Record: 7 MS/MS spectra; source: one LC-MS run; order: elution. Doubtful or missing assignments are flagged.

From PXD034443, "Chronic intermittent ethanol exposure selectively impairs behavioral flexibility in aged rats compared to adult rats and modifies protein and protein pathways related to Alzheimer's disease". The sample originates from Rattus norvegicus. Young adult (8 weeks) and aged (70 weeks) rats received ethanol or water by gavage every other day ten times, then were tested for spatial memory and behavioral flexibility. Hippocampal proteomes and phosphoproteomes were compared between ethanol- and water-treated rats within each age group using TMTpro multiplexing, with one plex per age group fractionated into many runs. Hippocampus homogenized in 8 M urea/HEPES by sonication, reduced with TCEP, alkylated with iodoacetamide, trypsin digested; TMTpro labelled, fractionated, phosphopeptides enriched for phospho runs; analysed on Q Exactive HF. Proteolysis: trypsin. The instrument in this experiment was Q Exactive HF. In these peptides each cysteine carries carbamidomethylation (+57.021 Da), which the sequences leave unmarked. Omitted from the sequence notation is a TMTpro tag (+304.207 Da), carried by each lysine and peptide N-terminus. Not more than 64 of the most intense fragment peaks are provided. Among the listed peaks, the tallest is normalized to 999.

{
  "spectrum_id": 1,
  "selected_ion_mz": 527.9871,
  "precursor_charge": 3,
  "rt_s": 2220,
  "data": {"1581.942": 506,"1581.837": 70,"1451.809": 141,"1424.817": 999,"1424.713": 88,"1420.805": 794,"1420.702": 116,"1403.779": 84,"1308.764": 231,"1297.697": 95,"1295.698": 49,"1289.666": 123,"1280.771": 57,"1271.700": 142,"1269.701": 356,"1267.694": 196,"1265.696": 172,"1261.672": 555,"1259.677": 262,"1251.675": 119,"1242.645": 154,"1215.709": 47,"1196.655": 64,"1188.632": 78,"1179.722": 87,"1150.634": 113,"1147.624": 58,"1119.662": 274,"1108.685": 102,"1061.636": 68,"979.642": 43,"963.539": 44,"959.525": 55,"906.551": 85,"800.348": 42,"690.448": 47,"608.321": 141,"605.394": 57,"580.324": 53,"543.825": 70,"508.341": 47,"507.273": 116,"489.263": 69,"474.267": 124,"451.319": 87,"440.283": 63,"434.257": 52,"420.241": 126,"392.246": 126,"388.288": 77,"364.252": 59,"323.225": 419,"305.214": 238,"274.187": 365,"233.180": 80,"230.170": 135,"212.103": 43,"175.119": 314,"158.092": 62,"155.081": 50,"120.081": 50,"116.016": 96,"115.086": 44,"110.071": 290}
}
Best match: EKLEAEVR, 0.90
Mods: only the fixed ones | Precursor mass error: +0.7 ppm | Source protein: Prosaposin receptor GPR37 (Gpr37, Q9QYC6) | Order not shown by the fragments: K2-L3
Interpreted peaks:
| m/z | ion |
|---|---|
| 1581.942 | precursor+ |
| 274.187 | y2+ |
| 175.119 | y1+ |
| 305.214 | intact tag |
| 1308.764 | b6+ |
| 474.267 | y4+ |
| 1108.685 | b4+ |
| 1179.722 | b5+ |
| 158.092 | y1-NH3+ |
| 1280.771 | a6+ |
| 434.257 | b1+ |
| 979.642 | b3+ |

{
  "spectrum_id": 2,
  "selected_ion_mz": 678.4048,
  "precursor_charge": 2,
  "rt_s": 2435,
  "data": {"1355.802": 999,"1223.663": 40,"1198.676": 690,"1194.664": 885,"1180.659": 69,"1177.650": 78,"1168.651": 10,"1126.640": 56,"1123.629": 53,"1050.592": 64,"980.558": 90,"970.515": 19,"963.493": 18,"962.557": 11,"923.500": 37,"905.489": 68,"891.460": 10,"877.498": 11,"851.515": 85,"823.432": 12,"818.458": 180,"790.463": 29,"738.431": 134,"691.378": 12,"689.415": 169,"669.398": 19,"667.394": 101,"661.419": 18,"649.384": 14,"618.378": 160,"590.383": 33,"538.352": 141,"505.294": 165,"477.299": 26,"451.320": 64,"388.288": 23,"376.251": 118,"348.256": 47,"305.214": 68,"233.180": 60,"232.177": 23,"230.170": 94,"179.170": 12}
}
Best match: AELAESK, 0.75; alternatively AEIAESK, 0.20
Interpreted peaks for the first candidate:
| m/z | ion |
|---|---|
| 1355.802 | precursor+ |
| 818.458 | b5+ |
| 689.415 | b4+ |
| 505.294 | b2+ |
| 618.378 | b3+ |
| 538.352 | y2+ |
| 738.431 | y4+ |
| 376.251 | b1+ |
| 667.394 | y3+ |
| 980.558 | y6+ |
| 851.515 | y5+ |
| 305.214 | intact tag |
| 905.489 | b6+ |
| 451.320 | y1+ |
| 348.256 | a1+ |
| 590.383 | a3+ |
| 790.463 | a5+ |
| 477.299 | a2+ |
| 669.398 | precursor-H2O++ |
| 661.419 | a4+ |
| 649.384 | y3-H2O+ |
| 877.498 | a6+ |

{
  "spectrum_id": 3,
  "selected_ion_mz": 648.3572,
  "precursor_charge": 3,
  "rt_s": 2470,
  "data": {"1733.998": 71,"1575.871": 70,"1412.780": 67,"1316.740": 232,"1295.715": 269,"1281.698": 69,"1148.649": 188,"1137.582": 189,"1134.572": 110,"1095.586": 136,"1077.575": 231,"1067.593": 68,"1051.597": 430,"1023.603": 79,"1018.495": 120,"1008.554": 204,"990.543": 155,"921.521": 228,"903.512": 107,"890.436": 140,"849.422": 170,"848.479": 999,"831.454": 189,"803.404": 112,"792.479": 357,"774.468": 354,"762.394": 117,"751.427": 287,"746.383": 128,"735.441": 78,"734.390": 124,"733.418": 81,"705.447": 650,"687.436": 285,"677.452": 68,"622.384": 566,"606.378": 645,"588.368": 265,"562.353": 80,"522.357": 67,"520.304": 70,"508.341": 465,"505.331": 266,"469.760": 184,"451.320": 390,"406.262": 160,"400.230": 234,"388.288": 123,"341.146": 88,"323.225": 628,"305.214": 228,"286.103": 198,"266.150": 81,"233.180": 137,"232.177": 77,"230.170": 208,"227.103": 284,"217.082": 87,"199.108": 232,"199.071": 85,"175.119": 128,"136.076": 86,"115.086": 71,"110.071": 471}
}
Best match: TVTVSESSPENGK, 0.99
Mods: only the fixed ones | Precursor mass error: -0.3 ppm | Source protein: G-protein coupled receptor-associated sorting protein 1 (Gprasp1, Q920R4) | Order not shown by the fragments: none
Interpreted peaks:
| m/z | ion |
|---|---|
| 848.479 | y5+ |
| 705.447 | b4+ |
| 606.378 | b3+ |
| 622.384 | y3+ |
| 508.341 | y2+ |
| 451.320 | y1+ |
| 792.479 | b5+ |
| 774.468 | b5-H2O+ |
| 751.427 | y4+ |
| 687.436 | b4-H2O+ |
| 227.103 | int. PE |
| 505.331 | b2+ |
| 588.368 | b3-H2O+ |
| 199.108 | int. PE-CO |
| 1077.575 | b8-H2O+ |
| 305.214 | intact tag |
| 921.521 | b6+ |
| 1008.554 | b7+ |
| 831.454 | y5-NH3+ |
| 406.262 | b1+ |
| 990.543 | b7-H2O+ |
| 1095.586 | b8+ |
| 903.512 | b6-H2O+ |
| 341.146 | int. PEN |
| 217.082 | int. SE |
| 199.071 | int. SE-H2O |
| 733.418 | y4-H2O+ |
| 677.452 | a4+ |
| 1067.593 | a8+ |

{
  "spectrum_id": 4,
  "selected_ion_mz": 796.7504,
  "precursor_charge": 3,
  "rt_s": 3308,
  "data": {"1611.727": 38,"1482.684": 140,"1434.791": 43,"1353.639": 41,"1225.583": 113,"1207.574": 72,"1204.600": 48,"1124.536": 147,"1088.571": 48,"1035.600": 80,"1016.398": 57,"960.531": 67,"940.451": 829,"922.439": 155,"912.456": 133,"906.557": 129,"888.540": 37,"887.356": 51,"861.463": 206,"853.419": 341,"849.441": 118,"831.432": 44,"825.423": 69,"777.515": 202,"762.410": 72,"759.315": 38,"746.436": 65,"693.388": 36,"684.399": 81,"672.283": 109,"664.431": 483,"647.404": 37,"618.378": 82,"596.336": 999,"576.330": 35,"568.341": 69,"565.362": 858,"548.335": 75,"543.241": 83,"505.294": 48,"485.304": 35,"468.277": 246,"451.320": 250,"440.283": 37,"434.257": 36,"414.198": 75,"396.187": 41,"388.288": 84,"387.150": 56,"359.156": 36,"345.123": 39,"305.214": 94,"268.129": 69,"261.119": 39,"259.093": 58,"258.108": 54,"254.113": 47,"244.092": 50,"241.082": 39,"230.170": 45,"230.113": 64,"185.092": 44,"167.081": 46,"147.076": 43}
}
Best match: YQPCSPSTQEELVNK, 0.99
Mods: only the fixed ones | Precursor mass error: +0.2 ppm | Source protein: Elongation factor G, mitochondrial (Gfm1, Q07803) | Order not shown by the fragments: P6-S7
Interpreted peaks:
| m/z | ion |
|---|---|
| 596.336 | b2+ |
| 565.362 | y2+ |
| 940.451 | b5+ |
| 664.431 | y3+ |
| 853.419 | b4+ |
| 451.320 | y1+ |
| 468.277 | b1+ |
| 777.515 | y4+ |
| 922.439 | b5-H2O+ |
| 1124.536 | b7+ |
| 1482.684 | b10+ |
| 912.456 | a5+ |
| 906.557 | y5+ |
| 1225.583 | b8+ |
| 672.283 | int. PSTQEE |
| 305.214 | intact tag |
| 543.241 | int. PSTQE |
| 1035.600 | y6+ |
| 414.198 | int. PSTQ |
| 548.335 | y2-NH3+ |
| 1207.574 | b8-H2O+ |
| 568.341 | a2+ |
| 825.423 | a4+ |
| 230.113 | int. TQ |
| 259.093 | int. EE |
| 387.150 | int. QEE |
| 258.108 | int. QE |
| 167.081 | int. SP-H2O |
| 185.092 | int. SP |
| 1353.639 | b9+ |
| 241.082 | int. EE-H2O |
| 345.123 | int. PCS |
| 1611.727 | b11+ |
| 888.540 | y5-H2O+ |
| 647.404 | y3-NH3+ |
| 440.283 | a1+ |
| 693.388 | b3+ |
| 359.156 | int. TQE |

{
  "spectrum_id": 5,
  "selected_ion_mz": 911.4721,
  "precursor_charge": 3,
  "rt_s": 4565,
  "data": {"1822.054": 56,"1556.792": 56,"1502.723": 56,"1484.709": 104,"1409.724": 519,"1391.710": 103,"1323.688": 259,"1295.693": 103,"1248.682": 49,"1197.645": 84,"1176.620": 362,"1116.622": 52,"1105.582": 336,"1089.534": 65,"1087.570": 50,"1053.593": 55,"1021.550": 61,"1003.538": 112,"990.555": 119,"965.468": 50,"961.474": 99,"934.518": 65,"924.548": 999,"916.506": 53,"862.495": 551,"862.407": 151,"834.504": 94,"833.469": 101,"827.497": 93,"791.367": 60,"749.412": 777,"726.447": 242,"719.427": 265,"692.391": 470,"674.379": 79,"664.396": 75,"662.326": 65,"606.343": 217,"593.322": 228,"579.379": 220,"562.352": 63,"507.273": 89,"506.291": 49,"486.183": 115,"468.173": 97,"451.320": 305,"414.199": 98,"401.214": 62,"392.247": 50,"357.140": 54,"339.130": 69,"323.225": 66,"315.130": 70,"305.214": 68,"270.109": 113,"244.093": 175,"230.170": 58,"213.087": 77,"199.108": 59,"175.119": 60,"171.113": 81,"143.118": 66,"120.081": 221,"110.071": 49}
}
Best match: SNSVGIQDAFPDGSEPTFQK, 0.99
Mods: only the fixed ones | Precursor mass error: -0.2 ppm | Source protein: AT-rich interaction domain 1A (Arid1a, D4A3E3) | Order not shown by the fragments: P11-D12, G13-S14
Interpreted peaks:
| m/z | ion |
|---|---|
| 924.548 | y5+ |
| 749.412 | b5+ |
| 862.495 | b6+ |
| 1409.724 | y10+ |
| 692.391 | b4+ |
| 1176.620 | b9+ |
| 1105.582 | b8+ |
| 451.320 | y1+ |
| 1323.688 | b10+ |
| 726.447 | y3+ |
| 593.322 | b3+ |
| 120.081 | imm. F |
| 579.379 | y2+ |
| 244.093 | int. QD |
| 990.555 | b7+ |
| 486.183 | int. PDGSE |
| 270.109 | int. PDG |
| 1391.710 | y10-H2O+ |
| 1295.693 | a10+ |
| 414.199 | int. GIQD |
| 834.504 | a6+ |
| 827.497 | y4+ |
| 1197.645 | y8+ |
| 171.113 | int. GI |
| 674.379 | b4-H2O+ |
| 213.087 | int. PD |
| 664.396 | a4+ |
| 315.130 | int. QDA |
| 305.214 | intact tag |
| 143.118 | int. GI-CO |
| 562.352 | y2-NH3+ |
| 199.108 | int. PT |
| 1556.792 | y11+ |
| 1053.593 | y6+ |
| 357.140 | int. PDGS |
| 1087.570 | b8-H2O+ |
| 392.247 | b1+ |
| 506.291 | b2+ |

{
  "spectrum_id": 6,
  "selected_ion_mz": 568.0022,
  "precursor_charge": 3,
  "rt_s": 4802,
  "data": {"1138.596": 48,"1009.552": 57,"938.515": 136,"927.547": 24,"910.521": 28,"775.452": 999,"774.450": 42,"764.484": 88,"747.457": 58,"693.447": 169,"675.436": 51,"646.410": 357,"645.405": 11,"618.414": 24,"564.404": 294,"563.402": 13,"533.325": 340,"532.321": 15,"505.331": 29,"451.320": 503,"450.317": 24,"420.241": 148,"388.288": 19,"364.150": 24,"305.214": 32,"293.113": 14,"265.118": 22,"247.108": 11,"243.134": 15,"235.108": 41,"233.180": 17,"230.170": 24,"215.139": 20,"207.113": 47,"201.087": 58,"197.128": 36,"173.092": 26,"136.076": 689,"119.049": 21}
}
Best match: DIIEYAELK, 0.99
Mods: only the fixed ones | Precursor mass error: +0.1 ppm | Source protein: Cytoplasmic FMR1-interacting protein (Cyfip2, A0A0G2JT63) | Order not shown by the fragments: none
Interpreted peaks:
| m/z | ion |
|---|---|
| 775.452 | b4+ |
| 136.076 | imm. Y |
| 451.320 | y1+ |
| 646.410 | b3+ |
| 533.325 | b2+ |
| 564.404 | y2+ |
| 693.447 | y3+ |
| 420.241 | b1+ |
| 938.515 | b5+ |
| 764.484 | y4+ |
| 201.087 | int. AE |
| 747.457 | y4-NH3+ |
| 1009.552 | b6+ |
| 675.436 | y3-H2O+ |
| 1138.596 | b7+ |
| 207.113 | int. YA-CO |
| 235.108 | int. YA |
| 305.214 | intact tag |
| 505.331 | a2+ |
| 910.521 | y5-NH3+ |
| 173.092 | int. AE-CO |
| 364.150 | int. EYA |
| 927.547 | y5+ |
| 618.414 | a3+ |
| 265.118 | int. EY-CO |
| 215.139 | int. IE-CO |
| 243.134 | int. IE |
| 293.113 | int. EY |

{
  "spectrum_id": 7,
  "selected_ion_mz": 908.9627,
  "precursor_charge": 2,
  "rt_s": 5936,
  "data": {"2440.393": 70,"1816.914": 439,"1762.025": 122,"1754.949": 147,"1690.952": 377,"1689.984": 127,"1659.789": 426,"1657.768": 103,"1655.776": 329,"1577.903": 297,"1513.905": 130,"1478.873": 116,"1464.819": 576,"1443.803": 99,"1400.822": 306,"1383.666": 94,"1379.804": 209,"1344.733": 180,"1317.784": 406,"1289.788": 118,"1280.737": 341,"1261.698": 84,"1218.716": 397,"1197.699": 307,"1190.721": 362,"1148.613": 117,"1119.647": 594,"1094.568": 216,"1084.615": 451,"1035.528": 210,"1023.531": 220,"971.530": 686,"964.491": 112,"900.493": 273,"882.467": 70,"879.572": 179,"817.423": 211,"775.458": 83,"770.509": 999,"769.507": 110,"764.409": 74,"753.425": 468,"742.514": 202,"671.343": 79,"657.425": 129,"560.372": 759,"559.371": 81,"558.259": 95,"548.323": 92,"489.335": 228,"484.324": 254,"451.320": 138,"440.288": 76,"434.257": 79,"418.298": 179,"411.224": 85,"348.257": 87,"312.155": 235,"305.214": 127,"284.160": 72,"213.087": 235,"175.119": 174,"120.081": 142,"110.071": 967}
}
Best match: EMLGFSPGWFWR, 0.90
Mods: only the fixed ones | Precursor mass error: +0.9 ppm | Source protein: Sodium-dependent serotonin transporter (Slc6a4, P31652) | Order not shown by the fragments: M2-F5, S6-W11
Interpreted peaks:
| m/z | ion |
|---|---|
| 1816.914 | precursor+ |
| 175.119 | y1+ |
| 120.081 | imm. F |
| 305.214 | intact tag |
| 1383.666 | y11+ |
| 434.257 | b1+ |
| 882.467 | b5+ |
Probably co-isolated: LAAPIHPDVVM[Oxidation]LIAFPGDILM[Oxidation]R, 3+, precursor 909.18. Ions: b2+ 489.335, y4+ 548.323, b3+ 560.372, b4+ 657.425, b5+ 770.509, y7+ 817.423, y8+ 964.491, y9+ 1035.528, b8+ 1119.647, y10+ 1148.613, b9+ 1218.716, y11+ 1261.698, b10+ 1317.784, b11+ 1464.819, b12+ 1577.903, b14+ 1762.025